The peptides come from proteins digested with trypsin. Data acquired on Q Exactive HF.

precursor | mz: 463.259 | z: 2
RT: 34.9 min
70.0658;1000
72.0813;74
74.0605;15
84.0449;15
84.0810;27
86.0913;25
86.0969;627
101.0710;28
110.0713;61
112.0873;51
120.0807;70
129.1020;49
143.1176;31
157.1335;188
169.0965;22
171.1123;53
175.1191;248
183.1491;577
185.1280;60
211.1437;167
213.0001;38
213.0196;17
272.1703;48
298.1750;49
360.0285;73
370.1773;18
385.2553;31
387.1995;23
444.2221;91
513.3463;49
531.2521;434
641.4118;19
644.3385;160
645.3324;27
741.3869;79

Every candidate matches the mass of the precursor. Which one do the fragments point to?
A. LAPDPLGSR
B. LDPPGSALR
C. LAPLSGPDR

C

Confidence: 0.99
Fragment assignments:
y1	175.1191
y3	387.1995
y4	444.2221
y5	531.2521
y6	644.3385
y7	741.3869
b2	185.1280
y3-NH3	370.1773
a2	157.1335
internal AP	169.0965
internal PL-CO	183.1491
internal PL	211.1437
internal PLS	298.1750
imm(P)	70.0658
imm(L/I)	86.0969
imm(R-NH3)	112.0873